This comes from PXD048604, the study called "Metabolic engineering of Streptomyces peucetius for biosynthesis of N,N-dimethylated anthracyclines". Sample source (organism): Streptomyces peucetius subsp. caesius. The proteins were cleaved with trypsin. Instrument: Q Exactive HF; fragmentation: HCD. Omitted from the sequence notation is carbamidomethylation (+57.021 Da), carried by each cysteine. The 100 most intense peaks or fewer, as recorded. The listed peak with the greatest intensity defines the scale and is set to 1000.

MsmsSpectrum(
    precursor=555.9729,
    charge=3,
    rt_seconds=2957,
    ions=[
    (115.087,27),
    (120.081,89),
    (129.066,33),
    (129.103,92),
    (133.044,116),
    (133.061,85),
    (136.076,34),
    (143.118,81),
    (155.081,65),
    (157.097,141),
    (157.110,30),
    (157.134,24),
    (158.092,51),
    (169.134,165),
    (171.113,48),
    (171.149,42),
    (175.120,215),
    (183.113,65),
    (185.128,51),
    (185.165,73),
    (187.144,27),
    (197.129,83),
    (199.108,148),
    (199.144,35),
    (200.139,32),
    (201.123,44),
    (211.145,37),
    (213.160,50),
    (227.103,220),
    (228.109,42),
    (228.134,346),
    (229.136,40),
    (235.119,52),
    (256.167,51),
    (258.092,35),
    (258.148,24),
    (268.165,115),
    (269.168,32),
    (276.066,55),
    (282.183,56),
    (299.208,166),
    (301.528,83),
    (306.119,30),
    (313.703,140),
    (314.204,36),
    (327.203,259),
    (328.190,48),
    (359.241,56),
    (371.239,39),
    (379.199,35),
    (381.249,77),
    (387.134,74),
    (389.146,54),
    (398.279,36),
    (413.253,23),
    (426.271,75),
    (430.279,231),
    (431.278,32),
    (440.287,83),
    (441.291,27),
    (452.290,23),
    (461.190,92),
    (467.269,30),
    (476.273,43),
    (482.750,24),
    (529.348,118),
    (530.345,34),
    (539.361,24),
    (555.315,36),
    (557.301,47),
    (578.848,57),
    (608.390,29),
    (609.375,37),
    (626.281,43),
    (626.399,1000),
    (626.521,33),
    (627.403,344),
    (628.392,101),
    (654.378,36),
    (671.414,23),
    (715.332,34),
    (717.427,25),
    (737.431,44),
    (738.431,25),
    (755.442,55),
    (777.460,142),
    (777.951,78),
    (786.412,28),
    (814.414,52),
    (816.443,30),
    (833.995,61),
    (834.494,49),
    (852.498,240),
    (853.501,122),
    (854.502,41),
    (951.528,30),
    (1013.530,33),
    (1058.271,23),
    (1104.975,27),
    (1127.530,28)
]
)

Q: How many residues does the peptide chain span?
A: Residue count: 16.

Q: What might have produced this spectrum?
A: VGAVVLDCPEPVALAR [0.99]

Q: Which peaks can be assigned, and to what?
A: 129.066: int(GA) | 129.103: a2 | 133.044: Imm-C(cam) | 143.118: int(AV-28) | 157.097: b2 | 157.110: y1-18 | 157.134: int(AL-28) | 158.092: y1-17 | 169.134: int(PV-28) | 171.113: int(AV) | 171.149: int(VV-28) | 175.120: y1 | 185.128: int(AL) | 185.165: int(VL-28) | 197.129: int(PV) | 199.108: int(PE-28) | 199.144: int(VV) | 200.139: a3 | 213.160: int(VL) | 227.103: int(PE) | 228.109: int(PE) M+1 | 228.134: b3 | 229.136: b3 M+1 | 256.167: int(ALA) | 258.092: int(CP) | 268.165: int(PVA) | 269.168: int(PVA) M+1 | 276.066: int(DC) | 299.208: a4 | 313.703: y6^2 | 314.204: y6^2 M+1 | 327.203: b4 | 328.190: int(VLD) | 359.241: y3 | 381.249: int(PVAL) | 387.134: int(CPE) | 398.279: a5 | 413.253: y4-17 | 426.271: b5 | 430.279: y4 | 431.278: y4 M+1 | 452.290: int(PVALA) | 529.348: y5 | 539.361: b6 | 609.375: y6-17 | 626.399: y6 | 627.403: y6 M+1 | 654.378: b7 | 737.431: y7-18 | 738.431: y7-18 M+1 | 755.442: y7 | 814.414: b8 | 852.498: y8 | 853.501: y8 M+1 | 854.502: y8 M+2